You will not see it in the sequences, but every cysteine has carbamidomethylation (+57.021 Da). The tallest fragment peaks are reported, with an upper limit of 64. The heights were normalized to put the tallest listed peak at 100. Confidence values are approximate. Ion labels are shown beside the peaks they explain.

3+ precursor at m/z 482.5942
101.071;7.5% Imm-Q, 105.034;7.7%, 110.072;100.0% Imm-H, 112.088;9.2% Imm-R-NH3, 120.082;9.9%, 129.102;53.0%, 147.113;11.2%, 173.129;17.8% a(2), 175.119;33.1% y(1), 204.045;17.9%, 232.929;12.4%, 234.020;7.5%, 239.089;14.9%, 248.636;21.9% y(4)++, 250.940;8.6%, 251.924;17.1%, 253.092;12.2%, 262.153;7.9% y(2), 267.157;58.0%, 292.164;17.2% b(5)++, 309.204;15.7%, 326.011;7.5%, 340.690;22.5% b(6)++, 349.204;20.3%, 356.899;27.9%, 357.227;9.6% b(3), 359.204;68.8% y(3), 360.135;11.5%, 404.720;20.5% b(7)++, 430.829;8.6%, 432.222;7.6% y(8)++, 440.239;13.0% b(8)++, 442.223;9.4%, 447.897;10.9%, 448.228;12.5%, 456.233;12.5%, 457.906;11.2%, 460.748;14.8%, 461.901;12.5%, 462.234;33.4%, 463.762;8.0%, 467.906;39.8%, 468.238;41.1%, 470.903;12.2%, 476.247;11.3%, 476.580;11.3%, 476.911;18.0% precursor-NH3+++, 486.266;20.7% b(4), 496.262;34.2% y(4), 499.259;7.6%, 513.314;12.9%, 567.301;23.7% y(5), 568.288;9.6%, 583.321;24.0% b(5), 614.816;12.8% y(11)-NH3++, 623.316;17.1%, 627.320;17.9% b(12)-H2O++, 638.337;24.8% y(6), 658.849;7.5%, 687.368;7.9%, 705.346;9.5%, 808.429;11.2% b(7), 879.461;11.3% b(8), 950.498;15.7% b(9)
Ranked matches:
#1 SIREPPQAAHPSR, 99%
Mods: none
Elemental formula: C61H100N22O19
Monoisotopic mass: 1444.7535 Da
Intensity explained: 47%
Backbone bonds with an ion: 10 of 12
Protein: Breast cancer type 2 susceptibility protein homolog (Brca2, P97929)
Species: Mus musculus
Neutral mass: 1444.761 Da
Order not fixed by the main ion series: S1-R3

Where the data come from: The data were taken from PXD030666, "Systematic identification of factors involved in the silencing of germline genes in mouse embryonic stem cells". Sample: Mus musculus. Sample conditions: material: embryonic stem cells; genotype: Usp7 knockout; treatment: anti-USP7 immunoprecipitation; extract: USP7 immunoprecipitate. Peptides were produced with trypsin as the protease. The instrument used was Q Exactive Plus.